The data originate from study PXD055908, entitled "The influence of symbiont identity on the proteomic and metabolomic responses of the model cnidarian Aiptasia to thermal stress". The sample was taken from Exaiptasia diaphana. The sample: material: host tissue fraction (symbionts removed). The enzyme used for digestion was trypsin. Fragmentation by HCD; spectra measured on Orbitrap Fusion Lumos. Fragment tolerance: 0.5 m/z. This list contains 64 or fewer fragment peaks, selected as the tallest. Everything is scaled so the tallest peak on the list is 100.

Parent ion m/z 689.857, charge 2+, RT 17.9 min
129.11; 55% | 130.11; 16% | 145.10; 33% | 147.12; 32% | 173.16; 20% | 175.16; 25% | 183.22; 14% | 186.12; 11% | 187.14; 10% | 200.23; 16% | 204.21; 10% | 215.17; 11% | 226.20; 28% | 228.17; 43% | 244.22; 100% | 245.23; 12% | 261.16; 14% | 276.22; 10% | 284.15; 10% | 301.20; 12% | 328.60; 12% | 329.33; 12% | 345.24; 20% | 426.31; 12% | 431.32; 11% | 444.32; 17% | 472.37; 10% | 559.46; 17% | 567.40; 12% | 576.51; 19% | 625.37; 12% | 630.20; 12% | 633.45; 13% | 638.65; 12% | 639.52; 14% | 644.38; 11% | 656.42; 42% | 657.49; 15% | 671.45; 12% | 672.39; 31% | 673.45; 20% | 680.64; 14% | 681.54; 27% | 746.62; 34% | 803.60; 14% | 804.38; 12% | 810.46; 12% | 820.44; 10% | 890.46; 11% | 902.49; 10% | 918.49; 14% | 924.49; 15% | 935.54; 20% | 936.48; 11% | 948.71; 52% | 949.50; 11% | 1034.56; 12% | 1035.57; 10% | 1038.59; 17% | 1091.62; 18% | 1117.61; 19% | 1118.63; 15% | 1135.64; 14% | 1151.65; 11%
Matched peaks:
  147.12 y1
  244.22 y2
  345.24 y3
  444.32 y4
  810.46 y7
  924.49 y8
  1038.59 y9
  1151.65 y10
  576.51 y10²⁺
  633.45 y11²⁺
  228.17 b2
  820.44 b7
  935.54 b8
  1034.56 b9
  1135.64 b10
  129.11 y1-H2O
  226.20 y2-H2O
  426.31 y4-H2O
  918.49 b8-NH3
  1117.61 b10-H2O
  200.23 a2
  936.48 b8 isotope
  1035.57 b9 isotope
  1118.63 b10-H2O isotope
Candidate sequences: {"LNLNNHNDVTPK": 0.99}
PTMs: none
Residues the ladder does not order: H6-N7